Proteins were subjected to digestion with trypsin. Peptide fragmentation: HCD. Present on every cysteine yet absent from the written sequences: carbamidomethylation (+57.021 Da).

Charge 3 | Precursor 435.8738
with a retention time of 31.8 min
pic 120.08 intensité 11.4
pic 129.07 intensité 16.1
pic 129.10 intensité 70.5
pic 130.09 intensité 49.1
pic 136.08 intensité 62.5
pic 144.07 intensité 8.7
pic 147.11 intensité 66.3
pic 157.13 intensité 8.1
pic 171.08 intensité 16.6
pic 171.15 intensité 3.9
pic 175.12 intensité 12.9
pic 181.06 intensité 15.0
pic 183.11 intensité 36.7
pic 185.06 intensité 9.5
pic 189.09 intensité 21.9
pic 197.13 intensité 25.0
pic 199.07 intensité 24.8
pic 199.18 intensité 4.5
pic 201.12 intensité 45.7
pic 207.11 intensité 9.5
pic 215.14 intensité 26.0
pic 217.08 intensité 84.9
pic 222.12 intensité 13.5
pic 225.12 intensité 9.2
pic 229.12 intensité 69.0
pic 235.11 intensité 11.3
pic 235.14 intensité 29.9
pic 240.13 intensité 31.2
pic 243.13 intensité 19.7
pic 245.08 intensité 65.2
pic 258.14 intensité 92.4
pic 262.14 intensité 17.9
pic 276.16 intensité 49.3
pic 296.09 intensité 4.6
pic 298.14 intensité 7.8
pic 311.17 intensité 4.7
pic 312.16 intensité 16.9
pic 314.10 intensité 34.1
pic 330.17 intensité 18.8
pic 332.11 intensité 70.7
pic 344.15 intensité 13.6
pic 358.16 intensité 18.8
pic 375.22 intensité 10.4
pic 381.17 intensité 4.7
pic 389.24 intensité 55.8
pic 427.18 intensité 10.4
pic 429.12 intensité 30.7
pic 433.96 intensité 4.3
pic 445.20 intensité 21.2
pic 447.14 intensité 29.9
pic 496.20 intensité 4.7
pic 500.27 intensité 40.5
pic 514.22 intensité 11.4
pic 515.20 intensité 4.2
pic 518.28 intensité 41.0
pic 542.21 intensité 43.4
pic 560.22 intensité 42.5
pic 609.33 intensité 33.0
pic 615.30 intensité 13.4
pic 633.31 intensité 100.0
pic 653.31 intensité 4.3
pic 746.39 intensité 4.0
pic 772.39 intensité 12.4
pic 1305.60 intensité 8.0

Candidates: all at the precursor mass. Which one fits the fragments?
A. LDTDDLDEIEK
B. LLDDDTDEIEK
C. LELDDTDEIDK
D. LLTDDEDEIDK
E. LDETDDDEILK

A, LDTDDLDEIEK. Matches (b and y ions) = 10 for A, 5 for B, 4 for C, 3 for D and 3 for E.

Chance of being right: 99%
Labelled peaks: 129.10 is y1-H2O; 130.09 is y1-NH3; 147.11 is y1; 189.09 is int. DT-CO; 199.07 is int. DT-H2O; 201.12 is a2; 215.14 is int. EI-CO; 217.08 is int. DT; 225.12 is int. EI-H2O; 229.12 is b2; 243.13 is int. EI; 245.08 is int. DE; 258.14 is y2-H2O; 276.16 is y2; 312.16 is b3-H2O; 314.10 is int. DTD-H2O; 330.17 is b3; 332.11 is int. DTD; 344.15 is int. DDL; 358.16 is int. LDE; 389.24 is y3; 427.18 is b4-H2O; 445.20 is b4; 447.14 is int. DTDD; 500.27 is y4-H2O; 518.28 is y4; 542.21 is b5-H2O; 560.22 is b5; 615.30 is y5-H2O; 633.31 is y5; 653.31 is precursor(2+); 746.39 is y6; 1305.60 is precursor